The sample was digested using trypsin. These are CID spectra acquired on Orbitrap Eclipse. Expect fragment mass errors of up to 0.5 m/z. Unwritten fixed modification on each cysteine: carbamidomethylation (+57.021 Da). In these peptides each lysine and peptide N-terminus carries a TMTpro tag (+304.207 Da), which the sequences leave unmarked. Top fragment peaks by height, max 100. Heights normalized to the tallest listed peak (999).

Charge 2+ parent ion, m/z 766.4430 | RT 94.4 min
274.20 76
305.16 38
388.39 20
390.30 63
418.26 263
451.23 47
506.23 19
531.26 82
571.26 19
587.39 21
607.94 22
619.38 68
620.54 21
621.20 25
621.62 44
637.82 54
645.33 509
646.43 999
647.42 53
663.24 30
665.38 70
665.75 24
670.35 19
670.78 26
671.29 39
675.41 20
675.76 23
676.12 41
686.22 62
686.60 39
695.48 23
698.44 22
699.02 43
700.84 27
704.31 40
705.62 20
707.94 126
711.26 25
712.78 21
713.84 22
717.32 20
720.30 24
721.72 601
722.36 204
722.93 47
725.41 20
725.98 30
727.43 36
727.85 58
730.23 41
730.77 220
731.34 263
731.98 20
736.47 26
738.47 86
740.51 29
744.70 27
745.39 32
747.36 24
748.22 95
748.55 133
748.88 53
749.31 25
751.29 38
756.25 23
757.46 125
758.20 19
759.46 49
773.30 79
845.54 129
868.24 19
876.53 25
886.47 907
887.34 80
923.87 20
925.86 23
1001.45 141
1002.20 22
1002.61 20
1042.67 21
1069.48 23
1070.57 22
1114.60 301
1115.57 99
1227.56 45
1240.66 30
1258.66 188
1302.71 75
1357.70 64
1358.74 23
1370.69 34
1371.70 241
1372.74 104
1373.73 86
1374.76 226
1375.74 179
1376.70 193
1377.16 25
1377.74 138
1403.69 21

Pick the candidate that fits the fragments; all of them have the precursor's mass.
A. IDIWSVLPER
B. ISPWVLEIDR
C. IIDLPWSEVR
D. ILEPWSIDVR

Option C.

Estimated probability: 99%
Assigned peaks:
274.20,y2
390.30,a1
418.26,b1
531.26,b2
646.43,b3
647.42,b3 iso1
757.46,precursor-H2O++
759.46,b4
773.30,y6
886.47,y7
887.34,y7 iso1
1001.45,y8
1042.67,b6
1114.60,y9
1115.57,y9 iso1
1240.66,b8-H2O
1258.66,b8
1357.70,b9
1358.74,b9 iso1